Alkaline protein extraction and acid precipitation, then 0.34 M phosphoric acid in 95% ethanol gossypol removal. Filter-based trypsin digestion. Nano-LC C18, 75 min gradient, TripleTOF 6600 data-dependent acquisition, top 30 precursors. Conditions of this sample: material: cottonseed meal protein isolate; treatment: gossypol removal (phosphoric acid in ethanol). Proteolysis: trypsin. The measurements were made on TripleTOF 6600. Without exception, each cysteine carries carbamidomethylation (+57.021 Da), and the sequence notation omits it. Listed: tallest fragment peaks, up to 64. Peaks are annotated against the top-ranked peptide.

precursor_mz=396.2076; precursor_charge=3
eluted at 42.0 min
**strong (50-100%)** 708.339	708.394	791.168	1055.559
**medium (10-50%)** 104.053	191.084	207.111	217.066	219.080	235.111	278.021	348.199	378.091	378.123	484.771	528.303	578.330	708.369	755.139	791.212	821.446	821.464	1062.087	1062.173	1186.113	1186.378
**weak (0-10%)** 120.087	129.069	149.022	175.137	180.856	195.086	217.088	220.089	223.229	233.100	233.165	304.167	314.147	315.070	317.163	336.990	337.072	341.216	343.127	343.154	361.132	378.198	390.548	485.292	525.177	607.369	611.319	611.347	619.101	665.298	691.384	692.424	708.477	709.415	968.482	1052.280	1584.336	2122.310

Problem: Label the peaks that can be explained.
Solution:
304.167,y2
611.319,y5
708.369,y6
821.464,y7
484.771,y8 2+
1055.559,y9
219.080,b2
191.084,a2
104.053,M immonium

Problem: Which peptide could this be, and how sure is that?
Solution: MSFLPGHIER
Assignment confidence: confident

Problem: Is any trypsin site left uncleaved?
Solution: None were missed.

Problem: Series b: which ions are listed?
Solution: b2.

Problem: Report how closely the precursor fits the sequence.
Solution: Taking 396.2061 as the calculated m/z, the error equals +3.8 ppm.